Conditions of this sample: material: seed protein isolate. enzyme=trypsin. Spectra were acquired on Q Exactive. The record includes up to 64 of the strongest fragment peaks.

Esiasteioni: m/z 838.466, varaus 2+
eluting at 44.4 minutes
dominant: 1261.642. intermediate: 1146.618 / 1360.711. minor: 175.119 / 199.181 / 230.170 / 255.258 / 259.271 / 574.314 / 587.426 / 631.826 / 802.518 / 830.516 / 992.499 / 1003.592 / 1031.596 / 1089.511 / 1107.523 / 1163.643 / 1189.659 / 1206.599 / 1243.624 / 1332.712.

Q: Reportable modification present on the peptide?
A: Yes. What should be reported: a TMT 6/10/11-plex tag on the N-terminus and a TMT 6/10/11-plex tag on K1.

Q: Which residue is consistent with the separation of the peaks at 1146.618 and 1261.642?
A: Taking the difference yields 115.024, in agreement with aspartate (D), residue mass 115.027.

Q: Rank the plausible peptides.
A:
* [TMT6plex]-K[TMT6plex]NEGGSDDVIIA 0.99

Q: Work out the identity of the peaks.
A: intact tag at 230.17, b1+ at 587.43, a3+ at 802.52, b3+ at 830.52, a6+ at 1003.59, b6+ at 1031.60, y11+ at 1089.51, b7+ at 1146.62, b8-H2O+ at 1243.62, b8+ at 1261.64, a9+ at 1332.71, b9+ at 1360.71

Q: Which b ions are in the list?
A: b1, b3, b6, b7, b8 and b9.

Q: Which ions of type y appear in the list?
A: y11.

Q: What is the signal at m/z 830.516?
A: m/z 830.516 is identified as b3+, representing the first 3 residues (KNE), charge 1+.